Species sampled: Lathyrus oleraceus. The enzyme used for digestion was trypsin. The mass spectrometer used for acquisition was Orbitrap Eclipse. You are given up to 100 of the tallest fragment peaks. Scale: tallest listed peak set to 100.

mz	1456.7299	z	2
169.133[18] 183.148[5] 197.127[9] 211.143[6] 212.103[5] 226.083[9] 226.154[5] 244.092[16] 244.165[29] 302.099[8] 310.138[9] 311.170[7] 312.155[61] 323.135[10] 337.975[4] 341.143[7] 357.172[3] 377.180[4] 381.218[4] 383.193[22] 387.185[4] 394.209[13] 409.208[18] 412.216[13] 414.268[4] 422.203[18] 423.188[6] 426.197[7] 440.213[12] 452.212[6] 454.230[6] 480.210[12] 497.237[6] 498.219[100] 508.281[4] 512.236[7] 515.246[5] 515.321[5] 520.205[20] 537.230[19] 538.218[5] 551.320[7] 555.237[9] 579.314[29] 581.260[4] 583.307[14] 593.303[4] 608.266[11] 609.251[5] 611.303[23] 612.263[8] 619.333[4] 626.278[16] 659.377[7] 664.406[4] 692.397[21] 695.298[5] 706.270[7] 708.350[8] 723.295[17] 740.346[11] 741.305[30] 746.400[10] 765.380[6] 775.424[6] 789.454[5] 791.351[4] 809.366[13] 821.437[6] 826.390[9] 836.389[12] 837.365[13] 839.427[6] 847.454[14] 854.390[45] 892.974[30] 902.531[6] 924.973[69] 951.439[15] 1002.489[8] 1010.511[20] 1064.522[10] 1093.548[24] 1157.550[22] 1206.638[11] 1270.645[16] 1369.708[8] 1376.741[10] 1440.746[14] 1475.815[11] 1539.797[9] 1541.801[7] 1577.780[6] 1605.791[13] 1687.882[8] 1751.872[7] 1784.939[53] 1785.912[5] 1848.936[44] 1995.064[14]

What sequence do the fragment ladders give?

With a charge of 2+, the precursor at m/z 1456.7299 amounts to 2911.445 Da as a neutral molecule.

y series from the C-terminal end, starting value H2O + H+ (19.018):
y2 244.165: +225.147 = perhaps K + P (order unknown)
y4 414.268: +170.103 = perhaps A + V, or G + L/I (order unknown)
y5 515.321: +101.053 = T
y7 659.377: +144.056 = perhaps G + S (order unknown)
y8 746.400: +87.023 = S
y9 847.454: +101.054 = T
y10 1010.511: +163.057 = Y
y11 1157.550: +147.039 = M(+15.99)
y12 1270.645: +113.095 = L/I
y13 1369.708: +99.063 = V
y14 1440.746: +71.038 = A
y15 1539.797: +99.051 = V
y17 1751.872: +212.075 = perhaps D + P (order unknown)
y18 1848.936: +97.064 = P
Beyond the last y ion, up to the whole peptide (MH+): 1063.52 = a stretch that the mass alone does not identify

b fragments, read from the N-terminus, starting with one proton (1.007):
b2 244.092: +243.085 = perhaps D + Q, or E + N, or G + W (order unknown)
b3 341.143: +97.051 = P
b4 440.213: +99.070 = V
b5 555.237: +115.024 = D
b6 626.278: +71.041 = A
b7 741.305: +115.027 = D
b8 854.390: +113.085 = L/I
b9 951.439: +97.049 = P
b10 1064.522: +113.083 = L/I

Reading, N- to C-terminus: [243.085]PVDADLPLP[212.075]VAVLM(ox)YTS[144.056]T[170.103][225.147] (unresolved stretches are given as masses). Leu and Ile weigh the same, so both are written L.

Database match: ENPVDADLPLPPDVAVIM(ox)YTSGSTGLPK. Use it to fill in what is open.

243.085: EN, 243.086 by calculation
212.075: PD, 212.080 by calculation
144.056: GS, 144.053 by calculation
170.103: GL, 170.106 by calculation
225.147: PK, 225.148 by calculation
Calculated mass 2911.452 Da; observed 2911.445 Da.

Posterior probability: 99%
Annotated peaks: internal-PV-CO (169.13), internal-LP-CO (183.15), internal-PV (197.13), internal-LP (211.14), internal-NP (212.10), b2-H2O (226.08), y2-H2O (226.15), b2 (244.09), y2 (244.17), internal-DAD (302.10), internal-PPD (310.14), internal-NPV (311.17), internal-PVD (312.16), b3-H2O (323.14), b3 (341.14), internal-PVDA (383.19), internal-PPDV (409.21), a4 (412.22), y4 (414.27), b4-H2O (422.20), b4-NH3 (423.19), internal-NPVD (426.20), b4 (440.21), internal-PVDAD (498.22), y5 (515.32), b5-H2O (537.23), b5-NH3 (538.22), b5 (555.24), internal-PPDVAV (579.31), b6-H2O (608.27), b6-NH3 (609.25), internal-PVDADL (611.30), b6 (626.28), y7 (659.38), b7-H2O (723.30), b7 (741.31), y8 (746.40), a8 (826.39), b8-H2O (836.39), b8-NH3 (837.37), y9 (847.45), b8 (854.39), y18-CH4SO(2+) (892.97), y18(2+) (924.97), b9 (951.44), y10 (1010.51), b10 (1064.52), y11-CH4SO (1093.55), y11 (1157.55), y12-CH4SO (1206.64), y12 (1270.65), y13 (1369.71), y14-CH4SO (1376.74), y14 (1440.75), y15-CH4SO (1475.82), y15 (1539.80), y17-CH4SO (1687.88), y17 (1751.87), y18-CH4SO (1784.94), y18 (1848.94), y20-CH4SO (1995.06)